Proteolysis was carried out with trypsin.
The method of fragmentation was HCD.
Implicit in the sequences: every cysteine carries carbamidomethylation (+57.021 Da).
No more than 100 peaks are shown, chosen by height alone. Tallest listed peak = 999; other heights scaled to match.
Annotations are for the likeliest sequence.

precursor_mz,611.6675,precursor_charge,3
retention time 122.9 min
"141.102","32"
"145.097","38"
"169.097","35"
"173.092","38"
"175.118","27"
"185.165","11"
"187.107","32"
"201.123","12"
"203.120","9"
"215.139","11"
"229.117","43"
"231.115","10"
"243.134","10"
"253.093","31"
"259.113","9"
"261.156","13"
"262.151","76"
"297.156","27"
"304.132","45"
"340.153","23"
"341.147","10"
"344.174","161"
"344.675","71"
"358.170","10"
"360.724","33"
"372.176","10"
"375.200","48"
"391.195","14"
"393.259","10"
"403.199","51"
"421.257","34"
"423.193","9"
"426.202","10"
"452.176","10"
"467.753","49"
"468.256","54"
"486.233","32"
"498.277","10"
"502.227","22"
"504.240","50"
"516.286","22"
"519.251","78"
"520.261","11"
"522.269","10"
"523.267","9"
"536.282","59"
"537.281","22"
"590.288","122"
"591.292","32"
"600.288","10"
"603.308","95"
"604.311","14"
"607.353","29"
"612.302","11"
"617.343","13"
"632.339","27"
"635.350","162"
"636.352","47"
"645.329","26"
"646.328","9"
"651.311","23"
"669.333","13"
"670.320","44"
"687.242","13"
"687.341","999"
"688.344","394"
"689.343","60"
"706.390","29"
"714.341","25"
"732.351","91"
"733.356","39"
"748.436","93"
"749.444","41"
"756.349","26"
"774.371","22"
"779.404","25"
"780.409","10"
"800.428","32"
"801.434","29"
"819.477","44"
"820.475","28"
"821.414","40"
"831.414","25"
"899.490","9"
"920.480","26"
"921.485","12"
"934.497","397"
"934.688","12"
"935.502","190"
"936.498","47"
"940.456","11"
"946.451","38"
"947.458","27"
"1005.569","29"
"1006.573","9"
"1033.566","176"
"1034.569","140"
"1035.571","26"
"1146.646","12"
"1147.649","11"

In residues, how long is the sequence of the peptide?
Residues: 17.

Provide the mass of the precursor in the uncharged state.
Neutral mass = 3 × (m/z − 1.00728) = 1831.981 Da.

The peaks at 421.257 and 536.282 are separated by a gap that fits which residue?
A gap of 115.025 fits aspartate (D), residue mass 115.027.

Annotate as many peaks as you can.
mz,ion
141.102,int PA-CO
169.097,int PA
175.118,y1
253.093,int HD
262.151,y2
297.156,int PAQ
344.174,y6++
344.675,y6++ isotope
391.195,y3
393.259,a4
421.257,b4
467.753,b9++
468.256,b9++ isotope
502.227,y4-NH3
519.251,y4
536.282,b5
537.281,b5 isotope
590.288,y5
591.292,y5 isotope
607.353,a6
617.343,b6-H2O
635.350,b6
636.352,b6 isotope
669.333,y6-H2O
670.320,y6-NH3
687.341,y6
688.344,y6 isotope
689.343,y6 2nd isotope
748.436,b7
749.444,b7 isotope
800.428,y7
801.434,y7 isotope
819.477,b8
820.475,b8 isotope
899.490,y8
934.497,b9
935.502,b9 isotope
936.498,b9 2nd isotope
1005.569,a10
1006.573,a10 isotope
1033.566,b10
1034.569,b10 isotope
1035.571,b10 2nd isotope
1146.646,b11
1147.649,b11 isotope

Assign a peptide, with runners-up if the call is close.
LGIHDVIADVIPAQESR
Certainty: 99%

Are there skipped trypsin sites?
Zero.

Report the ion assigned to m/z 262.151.
It is y2 at m/z 262.151: the last 2 residues (SR), charge 1+.

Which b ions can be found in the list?
b4, b5, b6, b7, b8, b9, b10 and b11.